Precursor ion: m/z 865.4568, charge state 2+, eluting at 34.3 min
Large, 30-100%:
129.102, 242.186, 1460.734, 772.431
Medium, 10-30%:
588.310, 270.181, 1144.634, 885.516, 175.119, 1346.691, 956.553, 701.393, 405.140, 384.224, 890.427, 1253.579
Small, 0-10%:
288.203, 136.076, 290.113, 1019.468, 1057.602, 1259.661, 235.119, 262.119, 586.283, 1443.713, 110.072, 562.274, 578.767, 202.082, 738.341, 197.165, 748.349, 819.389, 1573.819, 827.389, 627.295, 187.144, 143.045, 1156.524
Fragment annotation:
175.119: y1 +R
288.203: y2 +L
588.310: y5 +GNE
701.393: y6 +L
772.431: y7 +A
885.516: y8 +I
956.553: y9 +A
1057.602: y10 +T
1144.634: y11 +S
1259.661: y12 +D
1346.691: y13 +S
1460.734: y14 +N
1573.819: y15 +L
270.181: b2 +(cam)-VL
384.224: b3 +N
586.283: b5 +SD
1443.713: y14-NH3
827.389: b8-H2O
129.102: a1
242.186: a2
202.082: internal-NS
Assignment: (cam)-VLNSDSTAIALGNELR
Assignment confidence: 0.75
Alternative assignments: anything else - 0.25

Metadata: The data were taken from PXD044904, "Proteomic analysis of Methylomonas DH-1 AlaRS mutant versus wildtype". Species: Methylomonas sp. Sample conditions: strain: DH-1; material: cells; medium: nitrate mineral salts medium with 20% methane. Cleavage enzyme: trypsin. For these measurements the instrument was Q Exactive Plus and fragmentation was done by HCD.